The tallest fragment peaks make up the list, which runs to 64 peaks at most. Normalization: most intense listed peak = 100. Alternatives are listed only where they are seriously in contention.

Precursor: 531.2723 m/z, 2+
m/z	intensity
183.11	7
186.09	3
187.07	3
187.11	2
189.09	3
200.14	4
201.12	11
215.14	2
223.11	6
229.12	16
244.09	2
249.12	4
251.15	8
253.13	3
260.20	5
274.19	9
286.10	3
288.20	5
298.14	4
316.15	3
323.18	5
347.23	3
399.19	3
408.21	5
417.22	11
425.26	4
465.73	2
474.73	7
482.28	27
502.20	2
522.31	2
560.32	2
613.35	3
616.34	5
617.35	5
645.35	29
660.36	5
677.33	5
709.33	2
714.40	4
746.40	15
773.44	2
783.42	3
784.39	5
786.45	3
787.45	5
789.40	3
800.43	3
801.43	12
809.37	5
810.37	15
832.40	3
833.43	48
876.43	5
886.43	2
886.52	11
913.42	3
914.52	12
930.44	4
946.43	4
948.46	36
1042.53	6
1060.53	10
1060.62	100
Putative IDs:
1) LDSTYGHLR (secure)
PTMs: none
Chemical formula: C46H72N14O15
Precursor mass error: -0.1 ppm
Intensity explained: 45%
Protein match: Acetyl-CoA carboxylase, mitochondrial (HFA1, P32874)
Residues: 2093-2101
Protein's organism: Saccharomyces cerevisiae
Measured neutral mass: 1060.530 Da
Order not shown by the fragments: L8-R9
Fragment assignments:
189.09,int(ST)
201.12,a2
229.12,b2
251.15,int(HL)
288.20,y2
298.14,b3-18
316.15,b3
323.18,y5^2+
399.19,b4-18
408.21,y7-18^2+
417.22,y7^2+
425.26,y3
465.73,y8-18^2+
474.73,y8^2+
482.28,y4
645.35,y5
746.40,y6
833.43,y7
930.44,y8-18
948.46,y8

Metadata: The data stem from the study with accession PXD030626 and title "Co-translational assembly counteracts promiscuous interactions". Taxonomy: Saccharomyces cerevisiae. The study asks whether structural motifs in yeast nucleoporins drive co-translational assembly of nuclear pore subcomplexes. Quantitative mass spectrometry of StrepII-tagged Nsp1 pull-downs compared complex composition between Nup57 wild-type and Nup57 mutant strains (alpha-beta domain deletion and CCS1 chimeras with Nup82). Conditions of this sample: material: affinity pull-down eluate. Cleavage enzyme: trypsin. Run on Orbitrap Fusion Lumos. The peak lists were processed by MaxQuant, which moves fragments of known charge to their 1+ m/z.